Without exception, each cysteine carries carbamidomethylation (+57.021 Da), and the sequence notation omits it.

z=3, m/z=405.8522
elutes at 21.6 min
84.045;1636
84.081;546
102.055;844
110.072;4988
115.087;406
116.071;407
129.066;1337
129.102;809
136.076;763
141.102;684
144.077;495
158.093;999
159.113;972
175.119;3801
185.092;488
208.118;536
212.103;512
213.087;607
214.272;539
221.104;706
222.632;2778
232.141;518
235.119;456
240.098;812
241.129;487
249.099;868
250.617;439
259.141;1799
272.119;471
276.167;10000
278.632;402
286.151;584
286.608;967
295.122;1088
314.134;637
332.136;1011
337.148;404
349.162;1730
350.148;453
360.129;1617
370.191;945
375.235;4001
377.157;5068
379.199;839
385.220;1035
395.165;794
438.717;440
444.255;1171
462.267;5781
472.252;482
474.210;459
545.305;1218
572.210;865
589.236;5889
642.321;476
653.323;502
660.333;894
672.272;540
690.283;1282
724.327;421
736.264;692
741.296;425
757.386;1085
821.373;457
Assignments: 84.045 = immonium E-H2O, 102.055 = a1, 110.072 = immonium H, 158.093 = y1-NH3, 175.119 = y1, 185.092 = int(PD-CO), 213.087 = int(PD), 222.632 = y4-H2O²⁺, 235.119 = int(HP), 240.098 = b2-H2O, 259.141 = y2-NH3, 276.167 = y2, 295.122 = b5-H2O²⁺, 350.148 = int(HPD), 375.235 = y3, 377.157 = b3-H2O, 395.165 = b3, 444.255 = y4-H2O, 462.267 = y4, 474.210 = b4-H2O, 545.305 = y5-CH4SO, 589.236 = b5-H2O, 660.333 = y6-CH4SO, 690.283 = b6-CH4SO, 724.327 = y6, 757.386 = y7-CH4SO
Rank 1: EQHPDM(+15.99)SVTR
Assignment confidence: 99%
Other contenders: n/a
Mods: oxidation on M6
Chemical formula: C48H78N16O19S
Calculated monoisotopic mass: 1214.5350 Da
Error: -0.2 ppm
Backbone bonds with an ion: 6 of 9
Observed mass: 1214.535 Da
Residues the ladder does not order: E1-H3, D5-M6

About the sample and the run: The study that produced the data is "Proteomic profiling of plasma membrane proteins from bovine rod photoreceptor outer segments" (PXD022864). Species in the dataset: Bos taurus and Mus musculus. The sample: material: retina serial section; section number: 6. Digestion of the proteins employed trypsin. Note that the data were acquired on Q Exactive HF with HCD fragmentation.